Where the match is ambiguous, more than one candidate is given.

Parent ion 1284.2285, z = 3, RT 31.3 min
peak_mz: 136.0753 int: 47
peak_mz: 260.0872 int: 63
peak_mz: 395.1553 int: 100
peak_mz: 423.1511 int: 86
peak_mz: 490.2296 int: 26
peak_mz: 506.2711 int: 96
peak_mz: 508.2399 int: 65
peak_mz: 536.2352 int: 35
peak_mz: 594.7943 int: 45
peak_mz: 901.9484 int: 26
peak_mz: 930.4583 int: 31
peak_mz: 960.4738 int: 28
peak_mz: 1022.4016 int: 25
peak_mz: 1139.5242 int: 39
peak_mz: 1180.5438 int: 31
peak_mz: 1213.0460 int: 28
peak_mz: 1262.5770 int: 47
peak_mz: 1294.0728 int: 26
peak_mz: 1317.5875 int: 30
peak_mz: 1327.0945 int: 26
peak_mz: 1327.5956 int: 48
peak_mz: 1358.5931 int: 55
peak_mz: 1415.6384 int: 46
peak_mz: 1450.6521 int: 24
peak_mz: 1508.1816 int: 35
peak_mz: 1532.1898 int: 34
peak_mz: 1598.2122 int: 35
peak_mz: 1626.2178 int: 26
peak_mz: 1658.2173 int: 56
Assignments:
m/z 506.27: y4
m/z 960.47: y8
m/z 594.79: y10^2 +LD
m/z 901.95: y16^2
m/z 930.46: y17^2 +G
m/z 1294.07: y22^2
m/z 1358.59: y23^2 +E
m/z 1450.65: y25^2 +AI
m/z 1508.18: y26^2 +D
m/z 1658.22: y29^2 +GDQ
m/z 260.09: b3 +GSD
m/z 423.15: b4 +Y
m/z 536.24: b5 +I
m/z 1022.40: b10
m/z 1626.22: y29-CH4SO^2
m/z 395.16: a4
m/z 508.24: a5
m/z 136.08: imm(Y)
Peptide: GSDYIGDQDAIEYM[Oxidation]C[Carbamidomethyl]QEGPAAVFELDHM[Oxidation]GLPFSR
Confidence: highly likely, 90%
Modifications: oxidation on M14, carbamidomethylation on C15 and oxidation on M28 | Formula: C166H244N42O58S3 | Explained intensity: 69% | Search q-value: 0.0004 | Neutral mass: 3849.664 Da | Order not fixed by the main ion series: G1-D3, G6-Q8, Y13-E17, P19-E24, L25-D26, H27-L30, P31-R34

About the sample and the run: Sample details: material: biological traces on historical clothing; extract: SDS-PAGE single band, trypsin digest. The sample was digested using trypsin. MS instrument: Orbitrap Astral.